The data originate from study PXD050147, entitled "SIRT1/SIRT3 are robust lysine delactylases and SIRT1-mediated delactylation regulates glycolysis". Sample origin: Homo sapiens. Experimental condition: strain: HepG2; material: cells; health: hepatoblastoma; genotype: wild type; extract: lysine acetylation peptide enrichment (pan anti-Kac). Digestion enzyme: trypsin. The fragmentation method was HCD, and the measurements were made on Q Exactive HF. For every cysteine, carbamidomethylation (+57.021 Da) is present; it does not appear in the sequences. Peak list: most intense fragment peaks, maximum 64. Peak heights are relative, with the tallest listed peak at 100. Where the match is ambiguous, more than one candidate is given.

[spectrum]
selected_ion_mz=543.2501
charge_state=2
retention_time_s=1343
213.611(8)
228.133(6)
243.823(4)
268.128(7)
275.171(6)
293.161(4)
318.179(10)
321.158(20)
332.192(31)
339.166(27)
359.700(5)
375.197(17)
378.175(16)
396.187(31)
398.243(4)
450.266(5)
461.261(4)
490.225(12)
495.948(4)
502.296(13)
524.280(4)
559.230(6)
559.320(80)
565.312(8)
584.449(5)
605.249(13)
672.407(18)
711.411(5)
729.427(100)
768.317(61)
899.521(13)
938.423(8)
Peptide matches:
  FK[+42.0106]YDDAER [0.99]
Chemical formula: C48H68N12O17
Precursor error: +2.9 ppm
From protein: Elongation factor 1-delta (EEF1D, P29692)
Observed mass: 1084.486 Da
Ion assignments:
- y6, 768.317
- y3, 375.197
- y5, 605.249
- y4, 490.225
- b2, 318.179
- y7, 938.423